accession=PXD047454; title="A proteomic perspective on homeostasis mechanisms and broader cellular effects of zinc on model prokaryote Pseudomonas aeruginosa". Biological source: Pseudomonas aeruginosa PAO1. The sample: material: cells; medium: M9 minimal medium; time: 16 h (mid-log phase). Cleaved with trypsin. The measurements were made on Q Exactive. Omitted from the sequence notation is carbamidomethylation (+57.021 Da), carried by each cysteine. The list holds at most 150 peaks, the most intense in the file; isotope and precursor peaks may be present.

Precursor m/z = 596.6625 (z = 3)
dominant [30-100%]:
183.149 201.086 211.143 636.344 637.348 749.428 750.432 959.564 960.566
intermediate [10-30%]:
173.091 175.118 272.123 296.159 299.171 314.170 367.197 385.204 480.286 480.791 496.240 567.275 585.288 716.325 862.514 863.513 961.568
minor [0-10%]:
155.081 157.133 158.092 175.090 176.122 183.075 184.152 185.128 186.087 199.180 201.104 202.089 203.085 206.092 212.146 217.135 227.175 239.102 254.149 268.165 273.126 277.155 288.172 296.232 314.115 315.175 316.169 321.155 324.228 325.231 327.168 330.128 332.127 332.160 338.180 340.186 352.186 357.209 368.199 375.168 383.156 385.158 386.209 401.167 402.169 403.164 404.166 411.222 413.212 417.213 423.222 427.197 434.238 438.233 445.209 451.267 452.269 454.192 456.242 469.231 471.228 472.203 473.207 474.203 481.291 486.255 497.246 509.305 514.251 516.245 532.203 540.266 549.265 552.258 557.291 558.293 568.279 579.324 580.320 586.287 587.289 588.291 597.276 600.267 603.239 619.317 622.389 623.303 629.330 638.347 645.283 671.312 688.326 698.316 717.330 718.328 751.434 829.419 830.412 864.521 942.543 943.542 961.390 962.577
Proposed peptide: EAIAEAMIPLIGQLYR
Chance of being right: 99%
Runners-up: none found
Modifications: none
Elemental formula: C81H134N20O23S
Error: +0.3 ppm
Matched intensity: 87%
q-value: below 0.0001
Neutral mass: 1786.966 Da
Peak labels: 175.12 = y(1) | 338.18 = y(2) | 451.27 = y(3) | 579.32 = y(4) | 636.34 = y(5) | 749.43 = y(6) | 862.51 = y(7) | 959.56 = y(8) | 480.29 = y(8)^2+ | 201.09 = b(2) | 314.17 = b(3) | 385.20 = b(4) | 514.25 = b(5) | 585.29 = b(6) | 716.33 = b(7) | 829.42 = b(8) | 158.09 = y(1)-NH3 | 321.16 = y(2)-NH3 | 434.24 = y(3)-NH3 | 619.32 = y(5)-NH3 | 942.54 = y(8)-NH3 | 183.08 = b(2)-H2O | 296.16 = b(3)-H2O | 367.20 = b(4)-H2O | 496.24 = b(5)-H2O | 567.28 = b(6)-H2O | 698.32 = b(7)-H2O | 173.09 = a(2) | 486.26 = a(5) | 557.29 = a(6) | 157.13 = internal-AI-CO | 175.09 = internal-AM-CO | 183.15 = internal-IP-CO | 185.13 = internal-AI | 186.09 = internal-GQ | 199.18 = internal-LI-CO | 203.09 = internal-AM | 211.14 = internal-IP | 227.18 = internal-LI | 272.12 = internal-AEA | 277.16 = internal-LY | 299.17 = internal-IGQ | 314.12 = internal-EAM-H2O | 316.17 = internal-AMI | 324.23 = internal-IPL | 332.13 = internal-EAM | 403.16 = internal-AEAM | 445.21 = internal-EAMI | 509.31 = internal-PLIGQ | 622.39 = internal-PLIGQL | 176.12 = y(1) isotope | 184.15 = internal-IP-CO isotope | 202.09 = b(2) isotope | 212.15 = internal-IP isotope | 273.13 = internal-AEA isotope | 315.18 = b(3) isotope | 325.23 = internal-IPL isotope | 368.20 = b(4)-H2O isotope | 386.21 = b(4) isotope | 404.17 = internal-AEAM isotope | 452.27 = y(3) isotope | 480.79 = y(8)^2+ isotope | 481.29 = y(8)^2+ 2nd isotope | 497.25 = b(5)-H2O isotope | 568.28 = b(6)-H2O isotope | 586.29 = b(6) isotope | 587.29 = b(6) 2nd isotope | 588.29 = b(6) 3rd isotope | 637.35 = y(5) isotope | 638.35 = y(5) 2nd isotope | 717.33 = b(7) isotope | 718.33 = b(7) 2nd isotope | 750.43 = y(6) isotope | 751.43 = y(6) 2nd isotope | 863.51 = y(7) isotope | 864.52 = y(7) 2nd isotope | 943.54 = y(8)-NH3 isotope | 960.57 = y(8) isotope | 961.57 = y(8) 2nd isotope | 962.58 = y(8) 3rd isotope